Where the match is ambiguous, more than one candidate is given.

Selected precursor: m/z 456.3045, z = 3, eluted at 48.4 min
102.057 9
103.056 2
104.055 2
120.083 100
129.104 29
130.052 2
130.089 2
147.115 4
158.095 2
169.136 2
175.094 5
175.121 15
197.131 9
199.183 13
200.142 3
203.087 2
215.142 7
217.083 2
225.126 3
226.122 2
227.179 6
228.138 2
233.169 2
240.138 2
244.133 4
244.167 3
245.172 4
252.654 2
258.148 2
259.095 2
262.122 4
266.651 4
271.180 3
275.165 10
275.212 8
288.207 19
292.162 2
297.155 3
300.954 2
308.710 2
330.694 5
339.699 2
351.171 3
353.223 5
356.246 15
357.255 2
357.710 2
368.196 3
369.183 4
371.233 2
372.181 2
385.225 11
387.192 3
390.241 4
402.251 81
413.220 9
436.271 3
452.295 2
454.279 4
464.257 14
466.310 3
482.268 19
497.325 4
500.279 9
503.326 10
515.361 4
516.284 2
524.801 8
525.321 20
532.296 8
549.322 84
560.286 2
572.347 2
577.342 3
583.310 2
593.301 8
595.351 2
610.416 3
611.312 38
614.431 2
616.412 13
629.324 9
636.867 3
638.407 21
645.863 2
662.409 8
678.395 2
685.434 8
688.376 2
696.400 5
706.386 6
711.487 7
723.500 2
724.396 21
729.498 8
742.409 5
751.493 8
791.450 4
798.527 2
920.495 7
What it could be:
- RLPSALLLLDKK, 99%
Modified residues: none
Formula: C63H115N17O16
Precursor error: +15.3 ppm
Share of listed intensity explained: 21%
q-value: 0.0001
Protein: Uncharacterized protein (BTBSAS_10172, A0A1D2LE98)
Protein positions: 41-52
Species: Brochothrix thermosphacta
Measured neutral mass: 1365.892 Da
Marked peaks: {"y1-H2O": 129.104, "y1-NH3": 130.089, "y1": 147.115, "b3-H2O 2+": 175.121, "y2": 275.212, "y5 2+": 308.710, "y6-H2O 2+": 356.246, "y3": 390.241, "b4-H2O": 436.271, "a5": 497.325, "y4": 503.326, "b5": 525.321, "a6": 610.416, "y5": 616.412, "b6": 638.407, "y6-H2O": 711.487, "a7": 723.500, "y6": 729.498, "b7": 751.493}

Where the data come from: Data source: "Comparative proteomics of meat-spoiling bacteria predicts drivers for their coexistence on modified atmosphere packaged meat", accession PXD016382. Sample conditions: material: bacterial cells; medium: meat simulation medium; time: exponential growth phase. Protease used: trypsin. MS instrument: Q Exactive HF-X | fragmentation: HCD.